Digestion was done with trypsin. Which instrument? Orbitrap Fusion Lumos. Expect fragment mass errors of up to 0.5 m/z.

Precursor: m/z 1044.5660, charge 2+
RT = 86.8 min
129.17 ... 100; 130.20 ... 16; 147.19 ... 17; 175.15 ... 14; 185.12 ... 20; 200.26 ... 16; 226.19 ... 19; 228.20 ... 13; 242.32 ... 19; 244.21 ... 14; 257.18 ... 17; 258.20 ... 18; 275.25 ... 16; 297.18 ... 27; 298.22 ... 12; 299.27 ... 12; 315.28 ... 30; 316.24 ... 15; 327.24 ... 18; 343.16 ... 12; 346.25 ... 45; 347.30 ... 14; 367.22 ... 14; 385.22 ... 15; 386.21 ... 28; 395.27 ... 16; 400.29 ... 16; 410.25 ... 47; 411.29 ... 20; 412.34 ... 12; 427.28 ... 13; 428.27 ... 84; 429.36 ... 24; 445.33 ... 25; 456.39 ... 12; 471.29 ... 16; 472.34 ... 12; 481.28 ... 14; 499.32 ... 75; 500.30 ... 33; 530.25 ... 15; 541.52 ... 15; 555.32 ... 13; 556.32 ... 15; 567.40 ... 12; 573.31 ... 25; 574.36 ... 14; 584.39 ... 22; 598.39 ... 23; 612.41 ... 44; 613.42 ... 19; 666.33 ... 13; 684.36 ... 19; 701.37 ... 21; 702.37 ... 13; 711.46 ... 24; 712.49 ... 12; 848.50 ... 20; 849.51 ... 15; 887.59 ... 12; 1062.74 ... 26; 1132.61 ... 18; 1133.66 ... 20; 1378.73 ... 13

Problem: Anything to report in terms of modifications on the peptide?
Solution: No, none to report.

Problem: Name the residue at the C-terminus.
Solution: Lysine, K.

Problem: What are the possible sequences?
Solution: ADKIAIVNMGNLFQQVAQK
Estimated confidence: high

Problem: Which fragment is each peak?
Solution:
y1-H2O: 129.17
y1: 147.19
y2-H2O: 257.18
y2-NH3: 258.20
y2: 275.25
b3-H2O: 297.18
b3: 315.28
y3: 346.25
a4: 400.29
b4-H2O: 410.25
y4-H2O: 427.28
b4: 428.27
b4 iso1: 429.36
y4: 445.33
a5: 471.29
b5-H2O: 481.28
b5: 499.32
b5 iso1: 500.30
y5-H2O: 555.32
y5-NH3: 556.32
y5: 573.31
a6: 584.39
b6: 612.41
b6 iso1: 613.42
y6-NH3: 684.36
y6: 701.37
b7: 711.46
b7 iso1: 712.49
y7: 848.50
y16 2+: 887.59
y10: 1132.61

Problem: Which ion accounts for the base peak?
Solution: The ion observed at m/z 129.17 is y1-H2O. It represents the last residue (K), charge 1+ after loss of water.

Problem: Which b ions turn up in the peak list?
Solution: b3, b4, b5, b6 and b7.